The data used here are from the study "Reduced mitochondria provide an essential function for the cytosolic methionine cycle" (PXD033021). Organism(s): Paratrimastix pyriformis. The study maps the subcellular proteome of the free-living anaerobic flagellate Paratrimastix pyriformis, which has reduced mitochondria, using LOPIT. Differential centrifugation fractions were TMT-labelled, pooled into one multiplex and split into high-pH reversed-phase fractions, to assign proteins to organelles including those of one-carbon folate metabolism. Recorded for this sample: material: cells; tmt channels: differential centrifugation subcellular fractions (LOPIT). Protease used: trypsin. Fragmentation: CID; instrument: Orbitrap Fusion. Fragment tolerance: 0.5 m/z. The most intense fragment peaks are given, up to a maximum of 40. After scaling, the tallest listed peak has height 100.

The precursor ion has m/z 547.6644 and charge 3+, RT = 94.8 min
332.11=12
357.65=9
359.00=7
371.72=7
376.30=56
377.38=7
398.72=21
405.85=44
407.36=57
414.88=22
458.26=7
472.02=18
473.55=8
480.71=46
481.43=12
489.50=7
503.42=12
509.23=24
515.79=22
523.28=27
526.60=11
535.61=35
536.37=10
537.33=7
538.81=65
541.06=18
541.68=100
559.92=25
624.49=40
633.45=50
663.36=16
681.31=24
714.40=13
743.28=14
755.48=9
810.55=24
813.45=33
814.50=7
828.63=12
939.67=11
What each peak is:
y1 +K(+229.16)	376.30
y2 +F	523.28
y3 +T	624.49
y4 +G	681.31
y5 +F	828.63
y5(2+)	414.88
b4	714.40
b4(2+)	357.65
b5 +V	813.45
b5(2+)	407.36
b6(2+) +F	480.71
b7(2+) +G	509.23
b8(2+) +T	559.92
b9(2+) +F	633.45
y4-18	663.36
parent-18(3+)	541.68
y1 13C	377.38
b5 13C	814.50
Best match: K(+229.16)LDQVFGTFK(+229.16)
How sure: weak, 55%
Lower-ranked matches: (+229.16)-KLDQVFGTFK(+229.16) [very weak, 35%]
Localization is not certain.
Protein match: 60S ribosomal protein L4-B (PAPYR_3199, A0ABQ8UQ40) | Species: Paratrimastix pyriformis | Precursor neutral mass: 1639.971 Da